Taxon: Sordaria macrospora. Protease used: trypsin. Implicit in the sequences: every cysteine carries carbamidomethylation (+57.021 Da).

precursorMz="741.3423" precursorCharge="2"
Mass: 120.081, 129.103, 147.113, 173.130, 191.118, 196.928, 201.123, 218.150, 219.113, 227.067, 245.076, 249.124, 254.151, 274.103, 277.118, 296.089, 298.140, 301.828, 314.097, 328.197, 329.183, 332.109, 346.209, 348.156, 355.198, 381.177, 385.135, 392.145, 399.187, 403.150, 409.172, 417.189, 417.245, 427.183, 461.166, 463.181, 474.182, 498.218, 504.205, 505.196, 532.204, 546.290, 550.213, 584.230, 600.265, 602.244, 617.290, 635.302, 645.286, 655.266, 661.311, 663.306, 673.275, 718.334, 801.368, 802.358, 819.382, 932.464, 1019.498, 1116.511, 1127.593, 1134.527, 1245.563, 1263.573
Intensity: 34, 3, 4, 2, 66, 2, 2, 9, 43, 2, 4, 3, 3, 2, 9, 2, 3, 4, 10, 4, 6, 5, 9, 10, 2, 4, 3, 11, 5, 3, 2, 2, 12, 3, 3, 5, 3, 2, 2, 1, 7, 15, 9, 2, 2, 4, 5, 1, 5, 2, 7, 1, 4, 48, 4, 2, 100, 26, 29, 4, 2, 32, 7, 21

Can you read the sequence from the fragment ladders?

The precursor is at m/z 741.3423, its charge is 2+, and its neutral mass is 1480.670 Da.

y ladder as read from the C-terminus, with water plus a proton (19.018) as the base:
y1 147.113: +128.095 = K
y2 218.150: +71.037 = A
y3 346.209: +128.059 = Q
y4 417.245: +71.036 = A
y5 546.290: +129.045 = E
y6 661.311: +115.021 = D
y7 718.334: +57.023 = G
y8 819.382: +101.048 = T
y9 932.464: +113.082 = L/I
y10 1019.498: +87.034 = S
y11 1134.527: +115.029 = D
y12 1263.573: +129.046 = E
Between the last y ion and the whole peptide (MH+): 218.10 = a gap that may be A + F (this step gives no order)

Beginning at a proton (1.007), read the b ions from the N-terminus:
b2 219.113: +218.106 = a gap that may be A + F (this step gives no order)
b3 348.156: +129.043 = E
b4 463.181: +115.025 = D
b5 550.213: +87.032 = S
b6 663.306: +113.093 = L/I

So far the sequence reads [gap 218.106]EDSLTGDEAQAK, with masses in place of the unread parts. I and L are not distinguished.

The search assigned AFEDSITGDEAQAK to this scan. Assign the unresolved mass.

AF accounts for the 218.106 gap (calc. 218.106).
Peptide mass: 1480.668 Da (calculated).

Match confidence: secure
Peaks accounted for:
y8 819.382
a2 191.118
y7 718.334
b2 219.113
Imm-F 120.081
y11 1134.527
y10 1019.498
y9 932.464
y12 1263.573
y5 546.290
y4 417.245
internal-FED 392.145
internal-EDS-H2O 314.097
b3 348.156
y3 346.209
internal-FE 277.118
y2 218.150
b5 550.213
y6 661.311
y12-H2O 1245.563
b5-H2O 532.204
y3-NH3 329.183
b6-H2O 645.286
internal-EDS 332.109
b4 463.181
internal-ED 245.076
y3-H2O 328.197
y8-H2O 801.368
y11-H2O 1116.511
y1 147.113
internal-FE-CO 249.124
y1-H2O 129.103
internal-TGD 274.103
y8-NH3 802.358
y2-NH3 201.123
internal-ED-H2O 227.067
a6 635.302
b6 663.306